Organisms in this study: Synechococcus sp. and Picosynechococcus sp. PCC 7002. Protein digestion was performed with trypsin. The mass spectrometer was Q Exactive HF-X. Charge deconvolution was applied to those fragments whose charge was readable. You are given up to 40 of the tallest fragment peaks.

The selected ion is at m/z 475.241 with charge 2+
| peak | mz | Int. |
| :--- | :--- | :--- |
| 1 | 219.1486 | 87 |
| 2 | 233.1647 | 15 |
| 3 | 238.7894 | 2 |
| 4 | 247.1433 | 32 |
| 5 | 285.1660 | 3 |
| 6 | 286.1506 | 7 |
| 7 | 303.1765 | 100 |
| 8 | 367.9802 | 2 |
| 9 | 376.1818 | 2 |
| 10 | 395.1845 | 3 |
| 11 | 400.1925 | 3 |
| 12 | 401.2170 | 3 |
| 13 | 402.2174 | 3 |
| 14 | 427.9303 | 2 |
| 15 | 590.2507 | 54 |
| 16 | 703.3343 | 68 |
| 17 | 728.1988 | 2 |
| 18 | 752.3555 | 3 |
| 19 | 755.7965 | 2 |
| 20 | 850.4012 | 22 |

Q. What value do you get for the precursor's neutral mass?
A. It is 948.467 Da, since (m/z − 1.00728) × 2 gives that value.

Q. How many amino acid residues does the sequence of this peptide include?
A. Residues: 8.

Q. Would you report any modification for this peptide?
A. No reportable modification.

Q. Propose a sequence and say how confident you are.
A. {"VFIDGDQR": 0.99}

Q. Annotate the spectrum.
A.
219.1486	a2
247.1433	b2
285.1660	y2-H2O
286.1506	y2-NH3
303.1765	y2
400.1925	y3-H2O
590.2507	y5
703.3343	y6
850.4012	y7

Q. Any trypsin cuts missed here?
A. None present.

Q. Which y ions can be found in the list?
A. y2, y5, y6 and y7.